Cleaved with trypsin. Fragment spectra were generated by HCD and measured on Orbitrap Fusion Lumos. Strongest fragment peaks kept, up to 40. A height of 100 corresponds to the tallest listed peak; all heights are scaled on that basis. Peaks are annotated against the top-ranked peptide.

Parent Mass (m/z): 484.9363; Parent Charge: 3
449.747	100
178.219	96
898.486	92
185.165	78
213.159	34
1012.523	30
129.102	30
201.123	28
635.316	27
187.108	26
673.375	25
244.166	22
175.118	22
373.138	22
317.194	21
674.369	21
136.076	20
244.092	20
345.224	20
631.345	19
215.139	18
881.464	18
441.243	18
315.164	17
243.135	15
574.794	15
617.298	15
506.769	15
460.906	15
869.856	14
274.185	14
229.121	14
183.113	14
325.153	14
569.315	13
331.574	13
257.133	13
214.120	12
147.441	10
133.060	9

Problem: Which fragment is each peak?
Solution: 175.118 (y1), 185.165 (a2), 201.123 (internal EV-CO), 213.159 (b2), 214.120 (internal VN), 215.139 (internal LE-CO), 229.121 (internal EV), 243.135 (internal LE), 317.194 (y3), 449.747 (y7++), 506.769 (y8++), 673.375 (y5), 881.464 (y7-NH3), 898.486 (y7), 1012.523 (y8)

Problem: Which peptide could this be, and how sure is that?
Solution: VLEVNPQNK(+114.04)AAR (very strong)

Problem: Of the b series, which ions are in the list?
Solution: b2.

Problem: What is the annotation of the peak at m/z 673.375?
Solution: At m/z 673.375: y5, corresponding to the last 5 residues (NKAAR), charge 1+.